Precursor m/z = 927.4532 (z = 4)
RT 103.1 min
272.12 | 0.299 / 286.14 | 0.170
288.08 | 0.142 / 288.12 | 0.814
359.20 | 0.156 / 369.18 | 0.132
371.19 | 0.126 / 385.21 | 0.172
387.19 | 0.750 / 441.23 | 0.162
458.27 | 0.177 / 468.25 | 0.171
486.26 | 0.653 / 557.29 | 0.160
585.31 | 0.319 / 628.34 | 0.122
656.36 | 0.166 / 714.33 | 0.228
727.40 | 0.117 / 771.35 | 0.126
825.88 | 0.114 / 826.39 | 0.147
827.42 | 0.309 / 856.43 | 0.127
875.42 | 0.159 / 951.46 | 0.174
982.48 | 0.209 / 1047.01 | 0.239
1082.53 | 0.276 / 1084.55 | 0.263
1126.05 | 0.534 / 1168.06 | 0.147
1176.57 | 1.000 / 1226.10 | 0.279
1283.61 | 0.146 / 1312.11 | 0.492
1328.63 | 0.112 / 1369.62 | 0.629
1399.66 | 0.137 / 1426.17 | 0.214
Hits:
1. TGEVVVAAELDGDVTSAELTVNHAEDSAVLE(+14.02)VC(+57.02)HR (80%)
2. TGEVVVAAELDGDVTSAELTVNHAEDSAVLEVC(+57.02)HR(+14.02) (10%)
Protein: Adhesin domain-containing protein (Esi_0024_0144, D8LJ91)
Species: Ectocarpus siliculosus
Peak labels under the best match: y4++ (286.14), y5 (714.33), y6 (827.42), y11 (1328.63), y12 (1399.66), y14++ (825.88), y15++ (875.42), y17++ (982.48), y18++ (1047.01), y19++ (1082.53), y20++ (1126.05), y21++ (1176.57), y22++ (1226.10), y23++ (1283.61), y25++ (1369.62), y26++ (1426.17), b3 (288.12), b4 (387.19), b5 (486.26), b6 (585.31), b7 (656.36), b8 (727.40), b9 (856.43), b11 (1084.55), b26++ (1312.11), y21-NH3++ (1168.06), b4-H2O (369.18), b5-H2O (468.25), int(AAE) (272.12), int(DGD) (288.08), int(VAAE) (371.19), int(GEVV) (385.21), y14++ M+1 (826.39)

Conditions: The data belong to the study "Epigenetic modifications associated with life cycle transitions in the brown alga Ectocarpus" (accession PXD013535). Organism(s): Ectocarpus siliculosus. Protease for the digest: trypsin. MS instrument: Q Exactive HF-X | fragmentation: HCD.